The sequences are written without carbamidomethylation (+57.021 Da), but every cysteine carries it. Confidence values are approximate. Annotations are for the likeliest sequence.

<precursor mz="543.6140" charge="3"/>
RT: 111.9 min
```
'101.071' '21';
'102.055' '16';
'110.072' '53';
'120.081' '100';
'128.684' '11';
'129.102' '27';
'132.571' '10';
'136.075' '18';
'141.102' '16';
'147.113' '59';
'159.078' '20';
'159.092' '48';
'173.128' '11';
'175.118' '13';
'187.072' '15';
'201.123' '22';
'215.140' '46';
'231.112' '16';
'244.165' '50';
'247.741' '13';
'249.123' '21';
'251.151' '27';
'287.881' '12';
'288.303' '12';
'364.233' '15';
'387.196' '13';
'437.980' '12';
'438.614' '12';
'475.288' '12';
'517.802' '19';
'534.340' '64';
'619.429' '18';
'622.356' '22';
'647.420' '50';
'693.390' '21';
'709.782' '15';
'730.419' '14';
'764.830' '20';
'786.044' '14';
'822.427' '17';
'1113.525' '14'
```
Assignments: 147.113 y1 +K, 475.288 y5, 622.356 y6 +F, 693.390 y7 +A, 822.427 y8 +E, 187.072 b2 +DA, 129.102 y1-H2O, 201.123 y2-NH3, 159.078 a2, 101.071 Q immonium, 102.055 E immonium, 120.081 F immonium
Leading candidate: DAQGPGPALEAFVSAAK
Est. probability: 0.90
Molecular formula: C72H113N19O24 | Monoisotopic mass: 1627.8206 Da | Precursor error: -0.3 ppm | Matched intensity: 35% | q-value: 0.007 | Taxon: Mus musculus | Residues whose order the peaks leave open: D1-A2, Q3-L9, V13-A16

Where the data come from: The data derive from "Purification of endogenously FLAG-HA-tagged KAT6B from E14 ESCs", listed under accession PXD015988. Origin (species): Mus musculus. Endogenous KAT6B was tagged at its N-terminus with FLAG-HA by CRISPR editing in mouse E14 embryonic stem cells, and KAT6B with its associated proteins was purified from nuclear extract by anti-FLAG affinity purification to identify interaction partners. Three replicate purifications were analysed. Recorded for this sample: strain: E14 embryonic stem cells; material: nuclear extract; genotype: endogenous N-terminal FLAG-HA-tagged Kat6b; treatment: FLAG affinity purification, bait KAT6B; extract: anti-FLAG pull-down eluate, in-gel trypsin digest. The digestion used trypsin. MS2 spectra: HCD, acquired on Orbitrap Fusion Lumos.